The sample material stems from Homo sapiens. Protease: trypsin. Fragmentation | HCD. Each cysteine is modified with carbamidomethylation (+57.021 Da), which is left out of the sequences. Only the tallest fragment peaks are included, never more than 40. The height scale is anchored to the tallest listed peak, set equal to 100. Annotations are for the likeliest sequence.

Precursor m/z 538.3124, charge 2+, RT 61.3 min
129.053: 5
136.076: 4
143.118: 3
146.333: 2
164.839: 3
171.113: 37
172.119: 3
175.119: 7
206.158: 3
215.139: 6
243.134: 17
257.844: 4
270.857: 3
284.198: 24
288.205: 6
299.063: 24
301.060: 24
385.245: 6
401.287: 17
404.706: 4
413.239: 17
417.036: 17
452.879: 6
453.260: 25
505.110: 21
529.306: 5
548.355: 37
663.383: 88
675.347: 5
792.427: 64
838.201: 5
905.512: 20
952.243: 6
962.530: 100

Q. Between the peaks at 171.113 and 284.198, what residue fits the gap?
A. Taking the difference yields 113.085, in agreement with leucine or isoleucine (L/I), residue mass 113.084.

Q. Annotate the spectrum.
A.
y1 +R 175.119
y2 +L 288.205
y3 +L 401.287
y4 +F 548.355
y5 +N[Deamidated] 663.383
y6 +E 792.427
y7 +L 905.512
y7(2+) 453.260
y8 +G 962.530
b2 +IG 171.113
b3 +L 284.198
b4 +E 413.239
a2 143.118
a4 385.245
p-18(2+) 529.306
internal LE-28 215.139
internal LE 243.134
b2 13C 172.119

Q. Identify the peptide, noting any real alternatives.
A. IGLEN[Deamidated]FLLR - very high, 99%

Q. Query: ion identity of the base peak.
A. The ion at m/z 962.530 is y8, corresponding to the last 8 residues (GLENFLLR), charge 1+.

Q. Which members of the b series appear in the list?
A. b2, b3 and b4.

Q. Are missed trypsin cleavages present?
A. It has none.